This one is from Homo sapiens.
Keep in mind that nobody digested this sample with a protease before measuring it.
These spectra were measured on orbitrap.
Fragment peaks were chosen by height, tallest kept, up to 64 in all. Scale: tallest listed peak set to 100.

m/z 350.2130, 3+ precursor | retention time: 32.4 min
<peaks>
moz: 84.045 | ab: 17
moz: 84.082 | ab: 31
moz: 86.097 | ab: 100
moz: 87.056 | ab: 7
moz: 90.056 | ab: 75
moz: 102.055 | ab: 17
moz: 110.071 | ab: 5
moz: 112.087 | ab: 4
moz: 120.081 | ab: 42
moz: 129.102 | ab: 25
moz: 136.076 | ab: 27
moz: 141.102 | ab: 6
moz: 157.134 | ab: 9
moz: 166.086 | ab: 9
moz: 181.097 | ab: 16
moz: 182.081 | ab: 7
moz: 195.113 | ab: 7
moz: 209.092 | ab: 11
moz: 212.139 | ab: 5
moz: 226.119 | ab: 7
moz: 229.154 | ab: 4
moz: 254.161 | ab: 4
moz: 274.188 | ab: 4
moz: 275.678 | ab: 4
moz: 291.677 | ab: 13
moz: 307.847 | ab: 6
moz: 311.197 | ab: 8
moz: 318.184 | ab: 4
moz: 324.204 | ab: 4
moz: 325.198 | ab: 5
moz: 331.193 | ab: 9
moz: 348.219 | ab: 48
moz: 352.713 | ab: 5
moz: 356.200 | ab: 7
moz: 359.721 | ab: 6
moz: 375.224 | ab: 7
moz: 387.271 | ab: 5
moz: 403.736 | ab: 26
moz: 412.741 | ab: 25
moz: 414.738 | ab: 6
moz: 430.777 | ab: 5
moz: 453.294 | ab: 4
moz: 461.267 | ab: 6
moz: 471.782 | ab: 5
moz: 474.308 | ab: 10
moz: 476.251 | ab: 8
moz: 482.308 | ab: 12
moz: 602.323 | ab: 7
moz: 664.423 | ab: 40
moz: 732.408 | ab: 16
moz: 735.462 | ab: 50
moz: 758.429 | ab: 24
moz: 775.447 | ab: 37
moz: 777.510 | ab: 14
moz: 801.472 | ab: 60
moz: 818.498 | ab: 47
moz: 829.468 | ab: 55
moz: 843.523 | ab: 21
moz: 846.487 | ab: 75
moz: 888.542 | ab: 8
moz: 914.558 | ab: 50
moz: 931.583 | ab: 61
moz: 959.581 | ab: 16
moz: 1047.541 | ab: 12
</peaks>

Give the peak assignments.
Imm-Q-NH3 at 84.045; Imm-K-NH3 at 84.082; Imm-L/I at 86.097; y1 at 90.056; Imm-R-NH3 at 112.087; a2 at 141.102; b5 2+ at 275.678; b6 2+ at 324.204; b3 at 325.198; b4 at 453.294; b9-NH3 2+ at 471.782; b7-NH3 at 758.429; b7 at 775.447; a8 at 818.498; b8-NH3 at 829.468; b8 at 846.487; a9 at 931.583; b9 at 959.581

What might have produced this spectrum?
APRKPPQALA, 0.99

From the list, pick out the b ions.
b3, b4, b5, b6, b7, b8 and b9.

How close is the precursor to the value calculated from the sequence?
theoretical_mz=350.2136; error=-1.7 ppm.

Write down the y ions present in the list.
y1.